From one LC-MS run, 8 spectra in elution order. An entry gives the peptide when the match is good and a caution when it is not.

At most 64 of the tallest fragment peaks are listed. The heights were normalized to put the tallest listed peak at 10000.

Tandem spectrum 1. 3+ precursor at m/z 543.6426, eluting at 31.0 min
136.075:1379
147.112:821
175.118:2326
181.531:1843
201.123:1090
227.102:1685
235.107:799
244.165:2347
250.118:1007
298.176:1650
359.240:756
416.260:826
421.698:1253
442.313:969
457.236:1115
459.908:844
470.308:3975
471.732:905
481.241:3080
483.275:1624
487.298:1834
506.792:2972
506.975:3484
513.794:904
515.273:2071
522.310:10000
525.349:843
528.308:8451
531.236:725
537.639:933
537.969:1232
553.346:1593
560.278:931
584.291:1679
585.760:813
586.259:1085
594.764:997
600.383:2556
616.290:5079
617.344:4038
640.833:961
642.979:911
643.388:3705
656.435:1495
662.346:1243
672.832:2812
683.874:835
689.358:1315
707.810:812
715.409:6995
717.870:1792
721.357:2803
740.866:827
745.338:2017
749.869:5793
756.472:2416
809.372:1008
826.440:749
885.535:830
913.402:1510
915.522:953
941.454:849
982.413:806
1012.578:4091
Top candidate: RVTIM[Oxidation]PK[Lactyl]DIQLAR (75%)
Annotated peaks: [(175.118, "y1"), (359.240, "y3"), (487.298, "y4"), (600.383, "y5"), (715.409, "y6"), (915.522, "y7"), (1012.578, "y8"), (506.792, "y8++"), (470.308, "b4"), (617.344, "b5"), (515.273, "b8++"), (553.346, "b5-CH4SO"), (683.874, "b11-NH3++"), (442.313, "a4"), (522.310, "parent-CH4SO+++"), (537.639, "parent-H2O+++"), (537.969, "parent-NH3+++")]

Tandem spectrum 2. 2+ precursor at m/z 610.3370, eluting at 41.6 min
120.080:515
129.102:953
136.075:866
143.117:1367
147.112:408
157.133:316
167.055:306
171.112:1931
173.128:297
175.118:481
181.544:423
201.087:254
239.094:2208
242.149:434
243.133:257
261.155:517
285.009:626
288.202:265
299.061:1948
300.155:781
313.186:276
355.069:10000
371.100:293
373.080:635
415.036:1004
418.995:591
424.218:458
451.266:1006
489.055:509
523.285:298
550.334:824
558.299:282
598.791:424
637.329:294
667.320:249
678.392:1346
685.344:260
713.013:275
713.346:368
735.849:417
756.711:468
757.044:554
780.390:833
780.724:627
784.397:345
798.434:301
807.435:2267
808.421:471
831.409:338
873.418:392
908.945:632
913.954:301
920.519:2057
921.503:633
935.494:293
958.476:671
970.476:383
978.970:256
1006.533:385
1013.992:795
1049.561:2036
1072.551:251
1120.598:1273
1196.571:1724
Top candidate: VAQ[Deamidated]LEQVYIR (99%)
Explained intensity: 31%
Cleavages seen: 9 of 9
Annotated peaks: [(175.118, "y1"), (288.202, "y2"), (451.266, "y3"), (550.334, "y4"), (678.392, "y5"), (807.435, "y6"), (920.519, "y7"), (1049.561, "y8"), (1120.598, "y9"), (171.112, "b2"), (300.155, "b3"), (143.117, "a2"), (136.075, "imm Y")]

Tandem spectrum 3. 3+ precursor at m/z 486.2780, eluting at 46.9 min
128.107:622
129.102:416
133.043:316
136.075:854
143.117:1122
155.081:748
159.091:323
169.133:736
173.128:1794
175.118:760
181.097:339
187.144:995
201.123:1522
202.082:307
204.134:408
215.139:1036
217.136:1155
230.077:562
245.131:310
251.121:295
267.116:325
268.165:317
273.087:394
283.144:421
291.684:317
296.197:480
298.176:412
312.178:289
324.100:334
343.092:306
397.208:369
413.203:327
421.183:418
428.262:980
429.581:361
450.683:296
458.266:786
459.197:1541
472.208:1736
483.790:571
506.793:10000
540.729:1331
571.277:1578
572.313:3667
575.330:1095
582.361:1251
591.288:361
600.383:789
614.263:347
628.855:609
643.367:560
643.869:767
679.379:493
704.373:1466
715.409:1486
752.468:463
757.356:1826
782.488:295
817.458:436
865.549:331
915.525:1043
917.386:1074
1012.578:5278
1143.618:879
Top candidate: VTIMPK[Lactyl]DIQLAR (70%)
Annotated peaks: [(175.118, "y1"), (600.383, "y5"), (715.409, "y6"), (915.525, "y7"), (458.266, "y7++"), (1012.578, "y8"), (506.793, "y8++"), (1143.618, "y9"), (572.313, "y9++"), (628.855, "y10++"), (679.379, "y11++"), (201.123, "b2"), (296.197, "b3-H2O"), (173.128, "a2"), (187.144, "internal TI-CO"), (215.139, "internal TI"), (217.136, "internal IM-CO"), (245.131, "internal IM"), (298.176, "internal PK[Lactyl]"), (413.203, "internal PK[Lactyl]D")]

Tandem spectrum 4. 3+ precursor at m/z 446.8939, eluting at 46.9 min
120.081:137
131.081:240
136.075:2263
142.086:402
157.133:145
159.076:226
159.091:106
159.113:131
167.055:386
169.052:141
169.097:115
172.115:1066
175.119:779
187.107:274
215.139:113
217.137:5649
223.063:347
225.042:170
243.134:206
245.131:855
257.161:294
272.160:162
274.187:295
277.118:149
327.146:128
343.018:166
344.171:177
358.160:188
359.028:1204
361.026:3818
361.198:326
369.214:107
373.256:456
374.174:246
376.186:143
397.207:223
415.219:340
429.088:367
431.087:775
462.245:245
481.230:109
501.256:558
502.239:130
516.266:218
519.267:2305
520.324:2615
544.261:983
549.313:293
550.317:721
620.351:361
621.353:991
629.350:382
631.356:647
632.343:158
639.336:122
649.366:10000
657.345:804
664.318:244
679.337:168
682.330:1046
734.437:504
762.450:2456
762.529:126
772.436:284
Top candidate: K[Carboxymethyl]LDELYGTWR (75%)
Annotated peaks: [(175.119, "y1"), (361.198, "y2"), (462.245, "y3"), (519.267, "y4"), (682.330, "y5"), (415.219, "b3"), (544.261, "b4"), (657.345, "b5"), (344.171, "y2-NH3"), (501.256, "y4-H2O"), (502.239, "y4-NH3"), (664.318, "y5-H2O"), (142.086, "b2-NH3++"), (397.207, "b3-H2O"), (639.336, "b5-H2O"), (481.230, "b8-NH3++"), (159.113, "a1"), (516.266, "a4"), (629.350, "a5"), (358.160, "internal LDE"), (136.075, "imm Y"), (159.091, "imm W")]

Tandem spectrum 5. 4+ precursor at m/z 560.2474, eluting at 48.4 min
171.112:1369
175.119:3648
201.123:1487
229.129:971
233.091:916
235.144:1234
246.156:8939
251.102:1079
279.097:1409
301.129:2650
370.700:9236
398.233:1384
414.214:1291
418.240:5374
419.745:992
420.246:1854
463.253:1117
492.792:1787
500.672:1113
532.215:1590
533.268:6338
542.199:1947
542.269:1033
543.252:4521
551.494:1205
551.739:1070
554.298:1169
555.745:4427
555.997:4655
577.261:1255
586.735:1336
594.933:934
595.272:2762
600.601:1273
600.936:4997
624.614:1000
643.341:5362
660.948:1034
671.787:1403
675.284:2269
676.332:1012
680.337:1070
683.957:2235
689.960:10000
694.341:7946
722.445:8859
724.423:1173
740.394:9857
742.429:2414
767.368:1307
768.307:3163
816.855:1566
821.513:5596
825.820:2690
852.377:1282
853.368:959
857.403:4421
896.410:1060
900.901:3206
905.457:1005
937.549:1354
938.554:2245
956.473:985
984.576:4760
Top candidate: GLSEDTTEETLKESFDGSVR + a calcium ion in place of two protons (+37.947 Da) (site open) (40%)
Annotated peaks: [(175.119, "y1"), (418.240, "y4"), (533.268, "y5"), (680.337, "y6"), (767.368, "y7"), (896.410, "y8"), (660.948, "y17+++"), (689.960, "y18+++"), (171.112, "b2"), (671.787, "b12++"), (555.745, "parent-H2O++++"), (555.997, "parent-NH3++++")]

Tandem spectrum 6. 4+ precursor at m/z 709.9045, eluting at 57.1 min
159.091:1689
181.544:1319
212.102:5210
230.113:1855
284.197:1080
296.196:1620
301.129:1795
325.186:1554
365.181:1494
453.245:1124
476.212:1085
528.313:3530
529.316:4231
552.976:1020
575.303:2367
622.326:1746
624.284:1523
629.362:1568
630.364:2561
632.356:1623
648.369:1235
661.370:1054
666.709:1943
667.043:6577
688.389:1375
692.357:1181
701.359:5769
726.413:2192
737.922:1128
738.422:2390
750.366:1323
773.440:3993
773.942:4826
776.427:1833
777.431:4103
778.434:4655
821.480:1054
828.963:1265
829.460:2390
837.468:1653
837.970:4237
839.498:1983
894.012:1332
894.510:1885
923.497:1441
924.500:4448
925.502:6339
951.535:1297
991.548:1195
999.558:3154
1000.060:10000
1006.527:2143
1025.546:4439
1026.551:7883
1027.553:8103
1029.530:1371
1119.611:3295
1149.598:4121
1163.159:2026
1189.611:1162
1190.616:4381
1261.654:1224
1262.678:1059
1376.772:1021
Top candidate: VTIAQGGVLPNIQAVLLPKK[Carboxymethyl]TESHHK (15%); VTIAQGGVLPNIQAVLLPK[Carboxymethyl]KTESHHK (15%)
The fragments leave the site open.
Annotated peaks under the best match: [(1149.598, "y9"), (575.303, "y9++"), (1262.678, "y10"), (688.389, "y11++"), (737.922, "y12++"), (773.440, "y13++"), (837.468, "y14++"), (894.012, "y15++"), (999.558, "y17++"), (666.709, "y17+++"), (726.413, "b8"), (839.498, "b9"), (828.963, "y14-NH3++"), (296.196, "b3-H2O"), (821.480, "b9-H2O"), (773.942, "y13++ isotope"), (829.460, "y14-NH3++ isotope"), (894.510, "y15++ isotope")]

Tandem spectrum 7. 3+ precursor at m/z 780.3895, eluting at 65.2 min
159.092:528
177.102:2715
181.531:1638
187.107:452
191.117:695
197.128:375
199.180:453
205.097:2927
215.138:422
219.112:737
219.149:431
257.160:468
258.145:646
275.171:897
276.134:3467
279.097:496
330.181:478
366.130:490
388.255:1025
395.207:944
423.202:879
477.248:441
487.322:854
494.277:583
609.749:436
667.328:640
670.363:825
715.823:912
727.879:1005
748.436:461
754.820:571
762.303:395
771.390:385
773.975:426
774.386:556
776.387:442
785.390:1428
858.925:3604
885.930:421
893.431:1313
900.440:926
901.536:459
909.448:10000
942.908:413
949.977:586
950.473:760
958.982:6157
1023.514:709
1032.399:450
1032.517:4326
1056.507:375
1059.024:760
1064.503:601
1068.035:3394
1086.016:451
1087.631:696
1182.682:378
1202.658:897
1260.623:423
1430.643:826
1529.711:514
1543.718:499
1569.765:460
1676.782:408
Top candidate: GFAFVTFDDHDSVDK[Carboxymethyl]IVIQK (70%)
Annotated peaks: [(275.171, "y2"), (388.255, "y3"), (487.322, "y4"), (901.536, "y7"), (1087.631, "y9"), (1202.658, "y10"), (670.363, "y11++"), (727.879, "y12++"), (1569.765, "y13"), (785.390, "y13++"), (858.925, "y14++"), (909.448, "y15++"), (958.982, "y16++"), (1032.517, "y17++"), (1068.035, "y18++"), (205.097, "b2"), (276.134, "b3"), (423.202, "b4"), (257.160, "y2-H2O"), (258.145, "y2-NH3"), (776.387, "y13-H2O++"), (900.440, "y15-H2O++"), (949.977, "y16-H2O++"), (950.473, "y16-NH3++"), (1023.514, "y17-H2O++"), (1059.024, "y18-H2O++"), (177.102, "a2"), (395.207, "a4"), (774.386, "parent-H2O+++"), (187.107, "internal SV"), (191.117, "internal FA-CO"), (219.112, "internal FA")]

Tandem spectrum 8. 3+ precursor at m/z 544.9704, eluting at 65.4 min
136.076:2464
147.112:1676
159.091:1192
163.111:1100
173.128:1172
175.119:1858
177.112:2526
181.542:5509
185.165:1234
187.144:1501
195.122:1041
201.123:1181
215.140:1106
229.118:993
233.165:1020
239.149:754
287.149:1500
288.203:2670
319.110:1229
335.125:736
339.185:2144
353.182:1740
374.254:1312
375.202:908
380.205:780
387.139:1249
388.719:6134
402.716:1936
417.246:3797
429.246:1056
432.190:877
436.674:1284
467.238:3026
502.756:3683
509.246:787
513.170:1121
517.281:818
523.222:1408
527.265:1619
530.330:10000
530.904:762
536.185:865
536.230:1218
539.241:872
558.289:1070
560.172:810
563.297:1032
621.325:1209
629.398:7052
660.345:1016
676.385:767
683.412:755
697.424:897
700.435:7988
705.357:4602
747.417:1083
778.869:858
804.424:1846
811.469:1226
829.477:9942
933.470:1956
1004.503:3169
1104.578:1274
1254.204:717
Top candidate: K[Carboxymethyl]GGKEFVEAVLELR (50%); KGGK[Carboxymethyl]EFVEAVLELR (20%)
The fragments leave the site open.
Annotated peaks under the best match: [(175.119, "y1"), (288.203, "y2"), (417.246, "y3"), (530.330, "y4"), (629.398, "y5"), (700.435, "y6"), (829.477, "y7"), (429.246, "b4"), (558.289, "b5"), (705.357, "b6"), (353.182, "b6++"), (804.424, "b7"), (402.716, "b7++"), (933.470, "b8"), (467.238, "b8++"), (1004.503, "b9"), (502.756, "b9++"), (683.412, "y6-NH3"), (811.469, "y7-H2O"), (201.123, "internal VE-CO"), (229.118, "internal VE")]

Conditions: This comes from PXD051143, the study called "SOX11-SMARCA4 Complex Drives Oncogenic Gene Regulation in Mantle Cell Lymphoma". The sample derives from Homo sapiens. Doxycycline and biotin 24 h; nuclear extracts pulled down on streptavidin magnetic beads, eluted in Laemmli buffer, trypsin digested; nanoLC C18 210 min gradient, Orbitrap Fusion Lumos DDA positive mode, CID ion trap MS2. Sample details: strain: JVM2; material: nuclear protein extract; genotype: BioID2-SOX11 fusion; treatment: doxycycline 0.1 ug/mL and biotin 50 uM; time: 24 h; extract: streptavidin pull-down of biotinylated proteins. The peptides result from digestion with trypsin. Instrument: Orbitrap Fusion Lumos, HCD.